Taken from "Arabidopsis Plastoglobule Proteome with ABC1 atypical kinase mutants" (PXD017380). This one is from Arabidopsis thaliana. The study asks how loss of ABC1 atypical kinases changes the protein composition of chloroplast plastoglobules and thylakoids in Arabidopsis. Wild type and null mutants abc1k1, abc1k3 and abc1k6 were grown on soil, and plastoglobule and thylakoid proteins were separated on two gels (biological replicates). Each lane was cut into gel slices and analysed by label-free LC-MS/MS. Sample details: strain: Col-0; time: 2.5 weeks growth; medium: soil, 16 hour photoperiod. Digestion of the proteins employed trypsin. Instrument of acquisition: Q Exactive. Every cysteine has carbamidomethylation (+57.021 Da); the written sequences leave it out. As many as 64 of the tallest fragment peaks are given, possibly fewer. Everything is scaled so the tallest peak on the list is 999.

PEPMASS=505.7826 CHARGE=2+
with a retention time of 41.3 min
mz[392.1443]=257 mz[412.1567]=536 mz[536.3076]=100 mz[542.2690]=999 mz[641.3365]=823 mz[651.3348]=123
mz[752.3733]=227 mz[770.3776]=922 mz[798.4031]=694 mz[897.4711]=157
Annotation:
536.3076  y4
651.3348  y5
798.4031  y6
897.4711  y7
392.1443  internal FDE
Peptide call: LVFDEIFK (confidence 0.98)
PTMs: none
Chemical formula: C50H75N9O13
Calculated mass: 1009.5484 Da
Precursor error: +2.2 ppm
Bonds covered: 4 of 7
Neutral mass: 1009.551 Da
Order not shown by the fragments: E5-K8